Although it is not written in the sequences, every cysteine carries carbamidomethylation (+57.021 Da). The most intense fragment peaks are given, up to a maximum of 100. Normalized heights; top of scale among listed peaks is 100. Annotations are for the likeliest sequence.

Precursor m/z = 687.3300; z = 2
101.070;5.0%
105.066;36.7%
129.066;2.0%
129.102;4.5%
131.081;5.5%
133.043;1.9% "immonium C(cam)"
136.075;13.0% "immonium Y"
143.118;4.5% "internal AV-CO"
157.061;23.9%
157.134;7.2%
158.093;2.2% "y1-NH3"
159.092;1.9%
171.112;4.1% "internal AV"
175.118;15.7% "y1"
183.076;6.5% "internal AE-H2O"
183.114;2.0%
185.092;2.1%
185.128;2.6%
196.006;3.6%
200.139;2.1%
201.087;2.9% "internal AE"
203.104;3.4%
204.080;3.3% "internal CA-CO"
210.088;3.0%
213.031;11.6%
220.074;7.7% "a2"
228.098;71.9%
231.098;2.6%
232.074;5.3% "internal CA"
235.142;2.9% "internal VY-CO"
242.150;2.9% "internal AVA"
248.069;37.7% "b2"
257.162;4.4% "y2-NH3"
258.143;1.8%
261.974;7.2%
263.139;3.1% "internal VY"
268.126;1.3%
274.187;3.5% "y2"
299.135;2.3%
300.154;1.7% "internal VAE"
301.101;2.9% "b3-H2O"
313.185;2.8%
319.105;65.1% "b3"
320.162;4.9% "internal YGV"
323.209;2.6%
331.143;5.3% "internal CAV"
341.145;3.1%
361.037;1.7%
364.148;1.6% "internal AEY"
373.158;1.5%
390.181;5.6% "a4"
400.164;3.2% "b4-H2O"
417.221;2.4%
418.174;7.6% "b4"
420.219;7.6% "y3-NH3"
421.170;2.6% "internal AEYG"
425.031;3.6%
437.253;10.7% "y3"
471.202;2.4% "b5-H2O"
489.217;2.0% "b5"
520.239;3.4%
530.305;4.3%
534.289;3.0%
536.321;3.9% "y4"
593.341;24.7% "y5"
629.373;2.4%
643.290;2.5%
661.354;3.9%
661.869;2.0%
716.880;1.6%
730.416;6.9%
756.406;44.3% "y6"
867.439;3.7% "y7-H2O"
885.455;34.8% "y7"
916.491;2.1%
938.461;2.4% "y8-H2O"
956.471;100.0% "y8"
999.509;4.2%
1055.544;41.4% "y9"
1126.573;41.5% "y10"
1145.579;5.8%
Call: SCAVAEYGVYVR (99%)
Theoretical neutral mass: 1372.6445 Da; Mass error: +0.7 ppm; Cleavages seen: 10 of 11; From protein: Haptoglobin (Hp, Q61646); Protein positions: 321-332; Species: Mus musculus; Order taken from the database: S1-C2

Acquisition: Sample from Mus musculus. Exosomes isolated from mouse plasma; proteomic LC-MS/MS on a Q Exactive. Peptides were generated by digestion with trypsin. The instrument in this experiment was Q Exactive.